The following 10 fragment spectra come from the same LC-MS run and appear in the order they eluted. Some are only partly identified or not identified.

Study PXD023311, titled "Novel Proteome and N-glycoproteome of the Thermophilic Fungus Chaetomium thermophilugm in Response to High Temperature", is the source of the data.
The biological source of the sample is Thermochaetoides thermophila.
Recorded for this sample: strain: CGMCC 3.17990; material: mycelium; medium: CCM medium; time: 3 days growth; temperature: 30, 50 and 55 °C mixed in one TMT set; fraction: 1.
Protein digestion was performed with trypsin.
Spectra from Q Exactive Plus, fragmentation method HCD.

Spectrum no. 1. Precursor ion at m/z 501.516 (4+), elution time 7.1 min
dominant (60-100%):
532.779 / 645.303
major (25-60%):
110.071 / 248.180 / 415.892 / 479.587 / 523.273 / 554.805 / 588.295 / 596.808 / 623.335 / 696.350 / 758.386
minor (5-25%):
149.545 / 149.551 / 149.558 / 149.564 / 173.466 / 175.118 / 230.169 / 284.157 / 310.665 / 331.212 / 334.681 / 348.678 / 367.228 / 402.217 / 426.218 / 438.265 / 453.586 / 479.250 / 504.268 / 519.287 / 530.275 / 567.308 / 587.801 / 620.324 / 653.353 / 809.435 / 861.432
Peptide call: [TMT6plex]-HAEELQGGSSDK[TMT6plex]ER with an M+2 precursor
Confidence: confident, 99%
Alternatives: none in contention
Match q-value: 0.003
Observed mass: 2002.035 Da (M+2 peak)
Order not shown by the fragments: G8-D11, K12-E13
Peak assignments:
| m/z | ion |
|---|---|
| 110.071 | Imm-H |
| 175.118 | y1 |
| 230.169 | intact tag |
| 284.157 | b3²⁺ |
| 331.212 | y3²⁺ |
| 348.678 | b4²⁺ |
| 367.228 | b1 |
| 438.265 | b2 |
| 504.268 | y7²⁺ |
| 532.779 | y8²⁺ |
| 567.308 | b3 |
| 587.801 | y9-H2O²⁺ |
| 588.295 | y9-NH3²⁺ |
| 596.808 | y9²⁺ |
| 653.353 | y10²⁺ |
| 696.350 | b4 |
| 809.435 | b5 |

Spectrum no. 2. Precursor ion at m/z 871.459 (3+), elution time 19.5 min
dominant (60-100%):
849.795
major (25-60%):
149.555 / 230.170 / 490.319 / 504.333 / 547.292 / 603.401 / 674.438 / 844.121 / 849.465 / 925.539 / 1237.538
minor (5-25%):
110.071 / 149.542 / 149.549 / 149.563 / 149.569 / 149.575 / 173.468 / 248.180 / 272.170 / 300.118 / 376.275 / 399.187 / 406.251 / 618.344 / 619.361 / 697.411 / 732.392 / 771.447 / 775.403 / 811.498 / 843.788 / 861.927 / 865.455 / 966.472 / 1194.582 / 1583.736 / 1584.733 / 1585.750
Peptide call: [TMT6plex]-M[Oxidation]LQNGPSEDGVAQINHAINK[TMT6plex] with an M+2 precursor
Confidence: probable, 95%
Alternatives: none in contention
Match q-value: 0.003
Observed mass: 2611.355 Da (M+2 peak)
Order not shown by the fragments: M1-Q3, G5-D9, G10-V11, A12-I14
Peak assignments:
| m/z | ion |
|---|---|
| 110.071 | Imm-H |
| 230.170 | intact tag |
| 376.275 | y1 |
| 406.251 | y5²⁺ |
| 490.319 | y2 |
| 603.401 | y3 |
| 618.344 | b3 |
| 619.361 | y9²⁺ |
| 674.438 | y4 |
| 697.411 | y11²⁺ |
| 732.392 | b4 |
| 811.498 | y5 |
| 849.465 | p-CH4SO³⁺ |
| 849.795 | p-CH4SO³⁺ iso1 |
| 925.539 | y6 |

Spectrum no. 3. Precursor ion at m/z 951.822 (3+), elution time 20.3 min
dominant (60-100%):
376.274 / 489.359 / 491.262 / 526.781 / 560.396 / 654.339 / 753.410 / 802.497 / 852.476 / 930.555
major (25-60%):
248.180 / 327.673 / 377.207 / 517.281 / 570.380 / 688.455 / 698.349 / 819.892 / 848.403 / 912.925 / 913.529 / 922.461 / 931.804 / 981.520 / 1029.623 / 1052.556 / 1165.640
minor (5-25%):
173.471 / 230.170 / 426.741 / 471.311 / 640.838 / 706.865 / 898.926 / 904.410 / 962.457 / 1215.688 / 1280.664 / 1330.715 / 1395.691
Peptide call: [TMT6plex]-TADHVVEALDDQN[Deamidated]GEVQNQAIK[TMT6plex]
Confidence: confident, 99%
Alternatives: none in contention
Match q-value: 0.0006
Observed mass: 2852.444 Da
Order not shown by the fragments: T1-D3
Peak assignments:
| m/z | ion |
|---|---|
| 230.170 | intact tag |
| 327.673 | b4²⁺ |
| 376.274 | y1 |
| 377.207 | b5²⁺ |
| 426.741 | b6²⁺ |
| 489.359 | y2 |
| 491.262 | b7²⁺ |
| 517.281 | b3 |
| 526.781 | b8²⁺ |
| 560.396 | y3 |
| 640.838 | b10²⁺ |
| 654.339 | b4 |
| 688.455 | y4 |
| 698.349 | b11²⁺ |
| 753.410 | b5 |
| 802.497 | y5 |
| 819.892 | b13²⁺ |
| 848.403 | b14²⁺ |
| 852.476 | b6 |
| 904.410 | b15-NH3²⁺ |
| 912.925 | b15²⁺ |
| 913.529 | y6-NH3 |
| 930.555 | y6 |
| 962.457 | b16²⁺ |
| 981.520 | b7 |
| 1029.623 | y7 |
| 1052.556 | b8 |
| 1165.640 | b9 |
| 1215.688 | y9 |
| 1280.664 | b10 |
| 1330.715 | y10 |
| 1395.691 | b11 |

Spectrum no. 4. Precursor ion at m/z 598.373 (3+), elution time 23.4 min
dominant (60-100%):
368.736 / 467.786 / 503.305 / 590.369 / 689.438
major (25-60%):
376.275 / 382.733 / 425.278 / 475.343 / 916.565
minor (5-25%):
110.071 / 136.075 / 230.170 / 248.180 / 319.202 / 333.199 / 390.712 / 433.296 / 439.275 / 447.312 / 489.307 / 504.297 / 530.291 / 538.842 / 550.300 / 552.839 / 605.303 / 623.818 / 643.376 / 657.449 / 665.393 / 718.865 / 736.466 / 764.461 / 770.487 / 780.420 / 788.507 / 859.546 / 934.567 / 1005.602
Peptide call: [TMT6plex]-IH[Carbamidomethyl]QVIGAVVDVK[TMT6plex]
Confidence: likely, 70%
Alternatives: none in contention
Observed mass: 1792.097 Da
Peak assignments:
| m/z | ion |
|---|---|
| 110.071 | Imm-H |
| 230.170 | intact tag |
| 333.199 | b3²⁺ |
| 376.275 | y1 |
| 382.733 | b4²⁺ |
| 439.275 | b5²⁺ |
| 467.786 | b6²⁺ |
| 475.343 | y2 |
| 503.305 | b7²⁺ |
| 552.839 | b8²⁺ |
| 590.369 | y3 |
| 665.393 | b3 |
| 689.438 | y4 |
| 736.466 | a4 |
| 764.461 | b4 |
| 788.507 | y5 |
| 859.546 | y6 |
| 916.565 | y7 |
| 934.567 | b6 |
| 1005.602 | b7 |

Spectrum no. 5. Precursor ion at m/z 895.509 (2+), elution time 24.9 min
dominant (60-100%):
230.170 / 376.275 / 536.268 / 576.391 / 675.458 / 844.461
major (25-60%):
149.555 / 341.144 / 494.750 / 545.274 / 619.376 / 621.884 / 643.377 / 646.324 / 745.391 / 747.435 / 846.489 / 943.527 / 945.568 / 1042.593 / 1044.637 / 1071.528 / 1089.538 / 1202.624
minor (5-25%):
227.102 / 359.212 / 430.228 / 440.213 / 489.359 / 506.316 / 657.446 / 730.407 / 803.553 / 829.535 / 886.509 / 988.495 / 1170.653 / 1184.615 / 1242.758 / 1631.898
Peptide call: [TMT6plex]-EGETVVVVQGWK[TMT6plex] with an M+1 precursor
Confidence: probable, 90%
Alternatives: none in contention
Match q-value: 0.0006
Observed mass: 1789.003 Da (M+1 peak)
Order not shown by the fragments: G2-E3, G10-W11
Peak assignments:
| m/z | ion |
|---|---|
| 230.170 | intact tag |
| 359.212 | b1 |
| 376.275 | y1 |
| 545.274 | b3 |
| 619.376 | y3 |
| 646.324 | b4 |
| 730.407 | y4-NH3 |
| 745.391 | b5 |
| 747.435 | y4 |
| 844.461 | b6 |
| 886.509 | p-NH3²⁺ |
| 943.527 | b7 |
| 945.568 | y6 |
| 1042.593 | b8 |
| 1044.637 | y7 |
| 1170.653 | b9 |

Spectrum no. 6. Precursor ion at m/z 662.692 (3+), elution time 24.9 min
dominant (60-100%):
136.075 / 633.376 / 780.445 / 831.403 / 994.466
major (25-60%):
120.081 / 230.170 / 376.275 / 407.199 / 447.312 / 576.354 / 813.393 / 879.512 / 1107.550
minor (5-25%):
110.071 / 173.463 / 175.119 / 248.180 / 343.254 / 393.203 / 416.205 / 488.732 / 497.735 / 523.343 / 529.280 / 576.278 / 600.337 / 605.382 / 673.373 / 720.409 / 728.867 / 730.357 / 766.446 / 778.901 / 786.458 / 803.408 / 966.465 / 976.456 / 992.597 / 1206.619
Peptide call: [TMT6plex]-SPN[Deamidated]SNTYIVFGEAK[TMT6plex]
Confidence: probable, 90%
Alternatives: [TMT6plex]-SPNSN[Deamidated]TYIVFGEAK[TMT6plex] (unlikely, 5%)
Too few site-determining ions to place the modification firmly.
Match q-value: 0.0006
Observed mass: 1985.054 Da
Order not shown by the fragments: S1-N3, S4-N5
Peak assignments for the leading candidate:
| m/z | ion |
|---|---|
| 120.081 | Imm-F |
| 136.075 | Imm-Y |
| 230.170 | intact tag |
| 376.275 | y1 |
| 447.312 | y2 |
| 529.280 | b3 |
| 576.354 | y3 |
| 633.376 | y4 |
| 730.357 | b5 |
| 780.445 | y5 |
| 803.408 | a6 |
| 813.393 | b6-H2O |
| 831.403 | b6 |
| 879.512 | y6 |
| 966.465 | a7 |
| 976.456 | b7-H2O |
| 992.597 | y7 |
| 994.466 | b7 |
| 1107.550 | b8 |
| 1206.619 | b9 |

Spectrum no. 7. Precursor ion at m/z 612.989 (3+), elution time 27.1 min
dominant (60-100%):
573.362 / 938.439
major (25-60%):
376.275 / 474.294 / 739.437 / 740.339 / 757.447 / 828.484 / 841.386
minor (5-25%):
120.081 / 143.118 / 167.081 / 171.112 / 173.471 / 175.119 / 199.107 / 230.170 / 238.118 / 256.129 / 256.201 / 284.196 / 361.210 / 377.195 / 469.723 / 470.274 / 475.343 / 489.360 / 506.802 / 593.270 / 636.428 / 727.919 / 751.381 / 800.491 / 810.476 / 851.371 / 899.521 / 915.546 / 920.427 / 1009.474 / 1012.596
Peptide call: [TMT6plex]-MIVPSAAPTFSEAMR
Confidence: confident, 99%
Alternatives: none in contention
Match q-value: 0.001
Observed mass: 1835.945 Da
Cleavage: one end was not made by the enzyme
Order not shown by the fragments: P4-S5, S11-E12, A13-M14
Peak assignments:
| m/z | ion |
|---|---|
| 120.081 | Imm-F |
| 171.112 | internal-PT-CO |
| 175.119 | y1 |
| 199.107 | internal-PT |
| 230.170 | intact tag |
| 238.118 | internal-PSA-H2O |
| 256.129 | internal-PSA |
| 361.210 | b1 |
| 377.195 | y3 |
| 469.723 | y8²⁺ |
| 474.294 | b2 |
| 573.362 | b3 |
| 593.270 | y5 |
| 739.437 | b5-H2O |
| 740.339 | y6 |
| 757.447 | b5 |
| 800.491 | a6 |
| 810.476 | b6-H2O |
| 828.484 | b6 |
| 841.386 | y7 |
| 899.521 | b7 |
| 920.427 | y8-H2O |
| 938.439 | y8 |
| 1009.474 | y9 |

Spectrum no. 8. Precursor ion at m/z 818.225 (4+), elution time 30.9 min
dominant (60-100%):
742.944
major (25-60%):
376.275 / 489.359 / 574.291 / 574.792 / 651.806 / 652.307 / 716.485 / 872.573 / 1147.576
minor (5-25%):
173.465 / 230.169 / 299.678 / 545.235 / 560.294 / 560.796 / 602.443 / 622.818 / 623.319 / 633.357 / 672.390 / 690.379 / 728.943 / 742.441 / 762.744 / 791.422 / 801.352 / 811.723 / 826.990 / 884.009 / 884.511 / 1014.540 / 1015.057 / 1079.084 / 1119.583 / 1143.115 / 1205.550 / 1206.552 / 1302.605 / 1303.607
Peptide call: [TMT6plex]-ASVNALNN[Deamidated]LK[TMT6plex]PANFDQQLGVNIIK[TMT6plex]
Confidence: possible, 55%
Alternatives: [TMT6plex]-ASVNALN[Deamidated]NLK[TMT6plex]PANFDQQLGVNIIK[TMT6plex] (possible, 40%)
Too few site-determining ions to place the modification firmly.
Observed mass: 3268.871 Da
Peak assignments for the leading candidate:
| m/z | ion |
|---|---|
| 230.169 | intact tag |
| 376.275 | y1 |
| 489.359 | y2 |
| 545.235 | internal-PANFD |
| 602.443 | y3 |
| 672.390 | b5 |
| 716.485 | y4 |
| 742.944 | b10²⁺ |
| 826.990 | b12²⁺ |
| 872.573 | y6 |
| 884.009 | b13²⁺ |
| 884.511 | b13²⁺ iso1 |
| 1014.540 | b8 |
| 1015.057 | b15²⁺ |
| 1079.084 | b16²⁺ |
| 1143.115 | b17²⁺ |

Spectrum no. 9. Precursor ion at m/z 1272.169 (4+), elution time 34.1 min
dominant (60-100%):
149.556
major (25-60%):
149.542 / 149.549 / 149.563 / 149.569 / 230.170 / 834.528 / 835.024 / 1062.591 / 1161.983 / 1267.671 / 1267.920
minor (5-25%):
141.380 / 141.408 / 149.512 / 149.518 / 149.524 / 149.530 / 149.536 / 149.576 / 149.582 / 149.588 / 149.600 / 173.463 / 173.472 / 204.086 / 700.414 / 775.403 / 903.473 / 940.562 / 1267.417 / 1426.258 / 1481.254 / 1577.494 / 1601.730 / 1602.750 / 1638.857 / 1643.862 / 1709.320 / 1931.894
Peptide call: [TMT6plex]-QLLDNLVATIK[TMT6plex]PDEDPASATFESVLK[TMT6plex]PQIEDEN[Deamidated]QASLSNR with an M+1 precursor
Confidence: possible, 45%
Alternatives: [TMT6plex]-QLLDNLVATIK[TMT6plex]PDEDPASATFESVLK[TMT6plex]PQ[Deamidated]IEDENQASLSNR with an M+1 precursor (unlikely, 5%)
Observed mass: 5084.647 Da (M+1 peak)
Peak assignments for the leading candidate:
| m/z | ion |
|---|---|
| 230.170 | intact tag |
| 775.403 | y7 |
| 834.528 | b11²⁺ |
| 835.024 | b11²⁺ iso1 |
| 940.562 | b13²⁺ |
| 1062.591 | b15²⁺ |
| 1161.983 | b26³⁺ |
| 1267.417 | p-H2O⁴⁺ |
| 1267.671 | p-H2O⁴⁺ iso1 |
| 1267.920 | p-H2O⁴⁺ iso2 |
| 1481.254 | y25²⁺ |
| 1601.730 | y14 |
| 1709.320 | y29²⁺ |

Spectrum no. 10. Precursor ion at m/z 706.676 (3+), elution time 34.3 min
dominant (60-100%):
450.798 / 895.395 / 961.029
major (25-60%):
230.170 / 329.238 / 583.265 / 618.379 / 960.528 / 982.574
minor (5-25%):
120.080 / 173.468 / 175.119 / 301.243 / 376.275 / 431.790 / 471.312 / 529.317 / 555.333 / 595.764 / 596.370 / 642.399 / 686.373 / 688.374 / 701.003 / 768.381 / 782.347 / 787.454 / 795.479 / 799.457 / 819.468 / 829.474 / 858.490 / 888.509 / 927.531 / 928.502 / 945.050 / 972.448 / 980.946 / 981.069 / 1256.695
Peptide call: [TMT6plex]-VPEMLETIQQDMYNR with a sodium ion in place of a proton (+21.982 Da) (unlocalised)
Confidence: probable, 90%
Alternatives: none in contention
Observed mass: 2117.006 Da
Peak assignments:
| m/z | ion |
|---|---|
| 175.119 | y1 |
| 230.170 | intact tag |
| 301.243 | a1 |
| 329.238 | b1 |
| 555.333 | b3 |
| 583.265 | y4 |
| 595.764 | y9²⁺ |
| 686.373 | b4 |
| 701.003 | p-NH3³⁺ |
| 782.347 | y12²⁺ |
| 799.457 | b5 |
| 895.395 | y14²⁺ |
| 928.502 | b6 |